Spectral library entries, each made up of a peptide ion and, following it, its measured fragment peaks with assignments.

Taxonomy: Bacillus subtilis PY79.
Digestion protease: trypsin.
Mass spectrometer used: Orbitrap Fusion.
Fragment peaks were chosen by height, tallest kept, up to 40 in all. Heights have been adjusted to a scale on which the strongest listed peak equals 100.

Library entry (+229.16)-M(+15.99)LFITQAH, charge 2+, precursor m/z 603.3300
110.072 ... 50 H immonium
136.076 ... 15
156.077 ... 65 y1
209.104 ... 9 y2-H2O
227.115 ... 18 y2
230.171 ... 35 intact tag
235.120 ... 11
248.182 ... 28
259.266 ... 100
301.245 ... 7
313.209 ... 6
329.240 ... 19
376.277 ... 14
377.207 ... 7 b1
426.293 ... 14 b2-CH4SO
433.299 ... 23
442.324 ... 30
463.289 ... 7
490.292 ... 14 b2
534.347 ... 7
545.367 ... 8
572.399 ... 8
573.362 ... 40 b3-CH4SO
577.393 ... 6
605.388 ... 28
637.361 ... 24 b3
643.437 ... 6
658.452 ... 6
686.446 ... 28 b4-CH4SO
718.473 ... 7
750.445 ... 12 b4
769.484 ... 14
787.494 ... 23 b5-CH4SO
804.521 ... 9
819.521 ... 7
851.493 ... 9 b5
897.542 ... 9
915.553 ... 20 b6-CH4SO
986.590 ... 8 b7-CH4SO
1047.642 ... 12
Estimated confidence: 0.99

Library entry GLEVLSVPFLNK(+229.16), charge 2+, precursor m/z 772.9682
110.072 ... 6
120.081 ... 8 F immonium
136.076 ... 6
143.118 ... 14 a2
171.113 ... 14 b2
175.119 ... 4
176.160 ... 4
183.113 ... 4 internal-LS-H2O
188.160 ... 4
201.124 ... 5 internal-LS
209.093 ... 6
217.134 ... 5
229.119 ... 4 internal-EV
230.171 ... 48 intact tag
243.135 ... 5 internal-LE
248.182 ... 12
259.267 ... 100
294.183 ... 7
300.157 ... 16 b3
313.245 ... 4
315.261 ... 5
322.177 ... 5
339.204 ... 6
343.256 ... 6
360.200 ... 4
369.178 ... 5
376.277 ... 22 y1
399.225 ... 5 b4
451.221 ... 11
468.247 ... 10
489.251 ... 7
490.321 ... 19 y2
603.405 ... 16 y3
750.473 ... 8 y4
830.502 ... 5 y5-NH3
847.526 ... 85 y5
946.594 ... 4 y6
1033.626 ... 7 y7
1544.886 ... 6
2158.175 ... 10
Estimated confidence: 0.99

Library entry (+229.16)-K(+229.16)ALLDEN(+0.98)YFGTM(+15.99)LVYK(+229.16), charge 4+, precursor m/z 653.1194
110.072 ... 4
120.081 ... 15 F immonium
136.076 ... 7 Y immonium
230.171 ... 18 intact tag
245.182 ... 8
248.182 ... 35
259.268 ... 52
288.135 ... 6
376.277 ... 34 y1
539.341 ... 57 y2
621.871 ... 4
638.410 ... 19 y3
649.389 ... 4
663.335 ... 3
734.373 ... 11
751.494 ... 9 y4
764.413 ... 4
771.553 ... 6 b3
884.635 ... 7 b4
999.663 ... 38 b5
1050.674 ... 5
1085.601 ... 3
1100.712 ... 3 a6
1128.705 ... 20 b6
1145.717 ... 3
1197.731 ... 3
1225.725 ... 7 b7-H2O
1243.734 ... 100 b7
1360.792 ... 4
1378.804 ... 12 a8
1388.787 ... 4 b8-H2O
1406.795 ... 85 b8
1525.870 ... 6
1553.850 ... 19
1610.889 ... 19 b10
1667.913 ... 8
1683.938 ... 3 a11
1693.922 ... 42 b11-H2O
1711.944 ... 10 b11
1748.968 ... 5
Estimated confidence: 0.99

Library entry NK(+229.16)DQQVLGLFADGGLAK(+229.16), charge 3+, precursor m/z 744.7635
110.071 ... 9
120.081 ... 15 F immonium
136.076 ... 4
143.118 ... 3 internal-LG-CO
171.113 ... 3 internal-LG
176.160 ... 4
188.160 ... 4
228.135 ... 3 internal-QV
230.170 ... 42 intact tag
240.098 ... 3
244.093 ... 5 internal-DQ
248.181 ... 9
259.268 ... 100
313.244 ... 3
329.240 ... 3
358.201 ... 3 b4^2+
376.276 ... 29 y1
447.314 ... 29 y2
472.309 ... 10 b2
473.293 ... 4 internal-K(+229.16)D
473.329 ... 3
560.398 ... 6 y3
587.337 ... 12 b3
617.420 ... 9 y4
674.442 ... 28 y5
715.396 ... 9 b4
738.389 ... 3
789.468 ... 18 y6
815.460 ... 6 a5
825.425 ... 5
843.454 ... 23 b5
860.505 ... 18 y7
903.515 ... 4
914.526 ... 5 a6
942.525 ... 14 b6
1007.574 ... 12 y8
1055.602 ... 4 b7
1060.640 ... 4
1112.630 ... 7 b8
1177.681 ... 5 y10
Estimated confidence: 0.99

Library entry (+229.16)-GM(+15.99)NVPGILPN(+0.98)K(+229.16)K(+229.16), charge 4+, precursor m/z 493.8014
110.072 ... 35
120.081 ... 8
155.082 ... 18
175.120 ... 12
230.171 ... 40 intact tag
248.182 ... 34
259.266 ... 100
268.167 ... 20 internal-PGI
287.193 ... 10 b1
317.177 ... 11
333.189 ... 10
343.256 ... 9
367.230 ... 9
376.277 ... 27 y1
434.229 ... 15 b2
456.340 ... 11
472.818 ... 10
484.273 ... 17 b3-CH4SO
519.269 ... 16
524.248 ... 10
524.309 ... 9
538.320 ... 29
548.272 ... 37 b3
575.410 ... 10
593.399 ... 11
602.319 ... 16
607.345 ... 18
619.346 ... 11
661.308 ... 15
733.537 ... 48 y2
779.465 ... 9
787.493 ... 13
848.564 ... 28 y3
945.616 ... 80 y4
1015.623 ... 10
1058.704 ... 11 y5
1228.808 ... 9 y7
1325.861 ... 32 y8
1478.921 ... 10
1718.895 ... 39
Estimated confidence: 0.99